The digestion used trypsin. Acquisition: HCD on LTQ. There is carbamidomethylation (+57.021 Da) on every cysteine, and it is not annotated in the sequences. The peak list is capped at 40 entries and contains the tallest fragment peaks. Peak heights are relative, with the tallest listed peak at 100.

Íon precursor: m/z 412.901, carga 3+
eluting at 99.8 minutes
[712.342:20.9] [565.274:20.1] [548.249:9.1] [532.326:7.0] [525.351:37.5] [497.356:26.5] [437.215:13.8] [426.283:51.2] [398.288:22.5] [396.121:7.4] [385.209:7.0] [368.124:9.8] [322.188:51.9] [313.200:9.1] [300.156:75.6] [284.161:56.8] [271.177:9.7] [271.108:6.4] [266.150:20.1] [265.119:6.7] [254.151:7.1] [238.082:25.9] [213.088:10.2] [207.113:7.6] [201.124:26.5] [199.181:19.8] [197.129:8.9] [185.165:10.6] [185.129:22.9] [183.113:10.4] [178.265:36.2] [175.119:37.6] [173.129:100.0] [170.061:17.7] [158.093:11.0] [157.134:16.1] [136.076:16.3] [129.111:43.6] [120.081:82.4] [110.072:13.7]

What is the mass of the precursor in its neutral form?
With 1.00728 as the proton mass, (m/z − 1.00728) × 3 = 1235.681 Da.

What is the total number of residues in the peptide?
Its length is 10 residues.

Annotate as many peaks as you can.
| m/z | ion |
|---|---|
| 175.12 | y1 +R |
| 322.19 | y2 +F |
| 437.22 | y3 +D |
| 565.27 | y4 +Q |
| 712.34 | y5 +F |
| 313.20 | b3 +RVG |
| 426.28 | b4 +I |
| 525.35 | b5 +V |
| 158.09 | y1-NH3 |
| 548.25 | y4-NH3 |
| 120.08 | b2-NH3^2 |
| 398.29 | a4 |
| 497.36 | a5 |

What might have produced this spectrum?
RVGIVFQDFR
Confidence in the match: 99%